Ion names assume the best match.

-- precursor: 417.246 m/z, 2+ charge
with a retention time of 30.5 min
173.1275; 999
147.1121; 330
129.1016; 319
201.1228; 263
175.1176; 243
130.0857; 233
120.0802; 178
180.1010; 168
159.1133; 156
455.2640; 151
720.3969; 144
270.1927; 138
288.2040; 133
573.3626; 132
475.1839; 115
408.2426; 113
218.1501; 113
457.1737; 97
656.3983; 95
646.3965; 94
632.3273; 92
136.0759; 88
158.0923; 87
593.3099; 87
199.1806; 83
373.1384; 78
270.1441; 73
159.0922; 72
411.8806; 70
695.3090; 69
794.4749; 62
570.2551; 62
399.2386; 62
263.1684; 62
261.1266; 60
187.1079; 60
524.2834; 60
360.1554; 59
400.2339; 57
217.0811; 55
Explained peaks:
129.10 y1-H2O
130.09 y1-NH3
147.11 y1
201.12 y2-NH3
218.15 y2
261.13 b2
408.24 precursor-H2O 2+
573.36 y5
656.40 y6-CH4SO
720.40 y6
Candidate sequences: {"IM[+15.9949]LLEAK": "tentative, 50%", "IM[+15.9949]LIEAK": "tentative, 50%"}
The sequence fits with Ile and with Leu.
Precursor neutral mass: 832.477 Da

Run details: Sampled organism(s): Caenorhabditis elegans. Experimental condition: material: embryos; treatment: heat stress (26 °C); extract: GFP-Trap immunoprecipitation. The peptides result from digestion with trypsin. MS2 spectra: HCD, acquired on Orbitrap Exploris 480.